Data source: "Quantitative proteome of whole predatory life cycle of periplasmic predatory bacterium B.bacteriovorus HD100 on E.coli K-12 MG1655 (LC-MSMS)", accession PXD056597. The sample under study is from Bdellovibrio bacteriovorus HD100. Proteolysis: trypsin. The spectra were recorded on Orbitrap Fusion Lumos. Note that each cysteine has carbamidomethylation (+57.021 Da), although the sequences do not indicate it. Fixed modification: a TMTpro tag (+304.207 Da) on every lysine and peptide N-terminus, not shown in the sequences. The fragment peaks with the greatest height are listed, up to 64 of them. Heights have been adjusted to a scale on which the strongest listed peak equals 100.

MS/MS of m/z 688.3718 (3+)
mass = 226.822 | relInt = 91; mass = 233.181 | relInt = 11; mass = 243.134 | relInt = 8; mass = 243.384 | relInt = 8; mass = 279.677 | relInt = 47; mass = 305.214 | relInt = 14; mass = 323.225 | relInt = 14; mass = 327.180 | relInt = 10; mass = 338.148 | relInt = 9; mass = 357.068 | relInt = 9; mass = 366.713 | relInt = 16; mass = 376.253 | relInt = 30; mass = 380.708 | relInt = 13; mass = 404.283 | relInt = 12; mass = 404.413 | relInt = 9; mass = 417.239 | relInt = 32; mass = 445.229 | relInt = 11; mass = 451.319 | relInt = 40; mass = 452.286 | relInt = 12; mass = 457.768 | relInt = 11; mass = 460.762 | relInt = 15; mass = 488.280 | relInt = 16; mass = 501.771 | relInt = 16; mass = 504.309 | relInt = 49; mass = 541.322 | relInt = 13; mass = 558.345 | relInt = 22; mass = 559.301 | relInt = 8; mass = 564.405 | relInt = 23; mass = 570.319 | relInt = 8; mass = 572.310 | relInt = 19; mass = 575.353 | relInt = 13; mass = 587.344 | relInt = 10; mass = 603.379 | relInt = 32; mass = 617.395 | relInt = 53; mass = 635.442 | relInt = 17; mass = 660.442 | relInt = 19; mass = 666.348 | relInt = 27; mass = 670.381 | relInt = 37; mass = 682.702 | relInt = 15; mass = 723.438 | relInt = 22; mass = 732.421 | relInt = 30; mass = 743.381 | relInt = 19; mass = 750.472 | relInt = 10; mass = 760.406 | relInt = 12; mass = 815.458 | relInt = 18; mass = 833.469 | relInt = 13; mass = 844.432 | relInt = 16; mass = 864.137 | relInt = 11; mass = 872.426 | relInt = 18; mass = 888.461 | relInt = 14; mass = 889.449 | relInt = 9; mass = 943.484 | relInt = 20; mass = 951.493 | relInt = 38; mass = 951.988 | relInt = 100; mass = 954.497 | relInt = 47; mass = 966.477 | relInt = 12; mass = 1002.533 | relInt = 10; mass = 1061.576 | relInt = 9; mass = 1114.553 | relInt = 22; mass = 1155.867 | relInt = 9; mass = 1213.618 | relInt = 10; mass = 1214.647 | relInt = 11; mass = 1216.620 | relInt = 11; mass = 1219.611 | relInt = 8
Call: AGAVETVELESDNRIR [99%]
Theoretical neutral mass: 2062.0979 Da
Bonds covered: 10 of 15
Source protein: ABC-type multidrug transport system substrate-binding protein (Bd1770, Q6MM72)
Precursor neutral mass: 2062.094 Da
Residues the ladder does not order: G2-A3, V7-E8, S11-D12, N13-R14, I15-R16
Peak annotations: y4 558.35, y4 2+ 279.68, y6 760.41, y6 2+ 380.71, y7 889.45, y7 2+ 445.23, y8 1002.53, y8 2+ 501.77, y11 2+ 666.35, y15 2+ 844.43, b1 376.25, b3 504.31, b4 603.38, b5 732.42, b6 833.47, b8 1061.58, b14 2+ 888.46, y4-NH3 541.32, y6-NH3 743.38, y7-NH3 872.43, y9-NH3 1114.55, y10-NH3 1213.62, b6-H2O 815.46, precursor-NH3 3+ 682.70, cleaved tag 305.21